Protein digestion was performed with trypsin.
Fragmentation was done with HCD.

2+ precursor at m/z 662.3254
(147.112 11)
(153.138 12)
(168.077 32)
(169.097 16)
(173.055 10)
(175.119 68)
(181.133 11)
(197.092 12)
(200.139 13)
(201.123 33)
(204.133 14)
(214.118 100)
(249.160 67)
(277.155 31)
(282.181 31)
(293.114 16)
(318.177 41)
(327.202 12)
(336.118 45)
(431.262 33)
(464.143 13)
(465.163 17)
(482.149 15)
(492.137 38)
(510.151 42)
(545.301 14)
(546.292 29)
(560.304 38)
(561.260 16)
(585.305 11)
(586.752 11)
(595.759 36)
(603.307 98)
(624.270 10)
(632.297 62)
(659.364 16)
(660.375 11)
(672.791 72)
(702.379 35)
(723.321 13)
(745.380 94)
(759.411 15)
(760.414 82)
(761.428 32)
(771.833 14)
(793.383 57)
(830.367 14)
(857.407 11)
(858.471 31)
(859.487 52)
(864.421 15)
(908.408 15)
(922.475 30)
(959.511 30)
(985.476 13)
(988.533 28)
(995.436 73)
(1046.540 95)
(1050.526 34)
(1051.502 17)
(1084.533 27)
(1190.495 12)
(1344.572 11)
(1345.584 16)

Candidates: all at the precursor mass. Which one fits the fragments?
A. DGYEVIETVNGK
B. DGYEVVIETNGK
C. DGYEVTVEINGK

C
Per candidate, the matched b and y ions number 9 for A, 9 for B and 12 for C.

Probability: 99%
Annotation: 147.112 = y1; 204.133 = y2; 318.177 = y3; 431.262 = y4; 560.304 = y5; 659.364 = y6; 760.414 = y7; 859.487 = y8; 988.533 = y9; 173.055 = b2; 336.118 = b3; 465.163 = b4